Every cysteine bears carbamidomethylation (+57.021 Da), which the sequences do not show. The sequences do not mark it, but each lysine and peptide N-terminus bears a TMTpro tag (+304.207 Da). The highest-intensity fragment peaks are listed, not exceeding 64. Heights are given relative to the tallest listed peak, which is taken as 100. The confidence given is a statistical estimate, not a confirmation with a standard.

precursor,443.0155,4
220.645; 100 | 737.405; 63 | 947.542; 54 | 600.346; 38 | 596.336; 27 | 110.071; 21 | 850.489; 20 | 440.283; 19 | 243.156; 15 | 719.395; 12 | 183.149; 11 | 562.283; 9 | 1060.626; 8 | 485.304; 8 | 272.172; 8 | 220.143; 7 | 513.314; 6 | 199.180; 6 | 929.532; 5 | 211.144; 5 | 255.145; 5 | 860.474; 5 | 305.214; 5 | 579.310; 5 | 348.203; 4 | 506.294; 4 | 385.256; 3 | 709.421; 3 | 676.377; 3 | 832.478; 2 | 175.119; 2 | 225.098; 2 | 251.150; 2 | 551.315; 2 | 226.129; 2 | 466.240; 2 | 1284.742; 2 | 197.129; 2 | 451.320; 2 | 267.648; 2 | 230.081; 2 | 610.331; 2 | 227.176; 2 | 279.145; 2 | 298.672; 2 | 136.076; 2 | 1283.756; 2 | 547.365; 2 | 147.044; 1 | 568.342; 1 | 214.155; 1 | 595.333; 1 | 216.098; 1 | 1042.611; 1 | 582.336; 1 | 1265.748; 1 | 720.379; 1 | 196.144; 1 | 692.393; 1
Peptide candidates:
  YQILPLHSQIPR: 99%
Modifications: only the fixed ones; Elemental formula: C76[13C]7H134N20[15N]2O20; Monoisotopic mass: 1768.0320 Da; Precursor error: +0.5 ppm; Matched intensity: 68%; Cleavages seen: 10 of 11; Organism: Rattus norvegicus; Observed mass: 1768.033 Da; Order not fixed by the main ion series: Y1-Q2
Peak assignments:
mz,ion
110.07,immonium H
136.08,immonium Y
175.12,y1
183.15,int LP-CO
199.18,int IL-CO
211.14,int LP
216.10,int SQ
225.10,int HS
227.18,int IL
251.15,int LH
255.15,y2-NH3
272.17,y2
305.21,whole tag
348.20,int PLH
385.26,y3
440.28,a1
466.24,int LHSQ
513.31,y4
568.34,a2
579.31,b2-NH3
582.34,y5-H2O
596.34,b2
600.35,y5
676.38,int PLHSQI
692.39,b3-NH3
709.42,b3
719.40,y6-H2O
720.38,y6-NH3
737.41,y6
832.48,y7-H2O
850.49,y7
929.53,y8-H2O
947.54,y8
1042.61,y9-H2O
1060.63,y9
1283.76,y11-H2O
1284.74,y11-NH3

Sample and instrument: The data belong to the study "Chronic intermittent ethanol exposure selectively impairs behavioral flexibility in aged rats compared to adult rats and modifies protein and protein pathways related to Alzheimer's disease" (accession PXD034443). The sample analysed here came from Rattus norvegicus. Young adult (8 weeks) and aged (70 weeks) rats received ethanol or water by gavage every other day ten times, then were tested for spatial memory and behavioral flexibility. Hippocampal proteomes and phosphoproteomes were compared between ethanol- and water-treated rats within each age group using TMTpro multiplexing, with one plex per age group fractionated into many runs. Sample conditions: material: hippocampus; time: young adult (8 weeks old at start); tmt mix: ethanol gavage and water gavage rats; fraction: 17. Proteins were cut into peptides with trypsin. Mass spectrometer used: Q Exactive HF.